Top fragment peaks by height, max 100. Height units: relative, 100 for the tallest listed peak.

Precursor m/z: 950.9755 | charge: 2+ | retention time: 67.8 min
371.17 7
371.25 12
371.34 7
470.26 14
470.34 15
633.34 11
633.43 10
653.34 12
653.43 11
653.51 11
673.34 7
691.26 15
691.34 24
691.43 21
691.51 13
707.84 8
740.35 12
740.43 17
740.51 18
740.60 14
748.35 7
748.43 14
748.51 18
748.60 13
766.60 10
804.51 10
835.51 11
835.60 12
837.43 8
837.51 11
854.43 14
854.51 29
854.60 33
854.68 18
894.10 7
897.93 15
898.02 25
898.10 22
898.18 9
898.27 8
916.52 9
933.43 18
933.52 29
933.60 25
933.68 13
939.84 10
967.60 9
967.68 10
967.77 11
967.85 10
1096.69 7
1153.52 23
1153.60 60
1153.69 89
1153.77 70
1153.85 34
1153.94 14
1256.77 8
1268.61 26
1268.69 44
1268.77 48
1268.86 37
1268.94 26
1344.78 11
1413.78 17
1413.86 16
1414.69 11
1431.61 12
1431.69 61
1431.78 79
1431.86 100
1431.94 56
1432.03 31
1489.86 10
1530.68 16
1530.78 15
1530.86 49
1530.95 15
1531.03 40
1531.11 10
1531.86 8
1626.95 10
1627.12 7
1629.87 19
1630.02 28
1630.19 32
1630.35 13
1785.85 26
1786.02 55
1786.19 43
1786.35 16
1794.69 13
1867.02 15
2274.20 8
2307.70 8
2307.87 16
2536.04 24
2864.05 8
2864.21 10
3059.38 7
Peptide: N[Deamidated]GVVVYDGEINSLQHQK
Confidence: likely, 65%
Alternatives: -
Marked peaks:
653.34: y5
740.51: y6
854.60: y7
967.77: y8
1096.69: y9
1153.69: y10
1268.77: y11
1431.86: y12
1530.86: y13
1630.19: y14
1786.02: y16
371.25: b4
470.34: b5
633.34: b6
748.51: b7
1489.86: b14
1626.95: b15
837.51: y7-NH3
1413.78: y12-H2O
916.52: b9-H2O
1344.78: b13-NH3

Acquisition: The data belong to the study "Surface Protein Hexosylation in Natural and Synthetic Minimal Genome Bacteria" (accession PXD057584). Species in the dataset: Mycoplasmoides genitalium G37 and Mycoplasma mycoides subsp. capri str. GM12. Conditions of this sample: strain: JCVI-Syn3A; material: membrane-enriched cell fraction; genotype: synthetic minimal genome; medium: SP4 medium with 3 mg/mL maltose; time: stationary phase; extract: trypsin/Lys-C digest, C18 cleanup. Proteolysis: trypsin. Acquisition was done on LTQ Orbitrap Velos Pro. The fragment scans are low resolution (about ±0.5 m/z).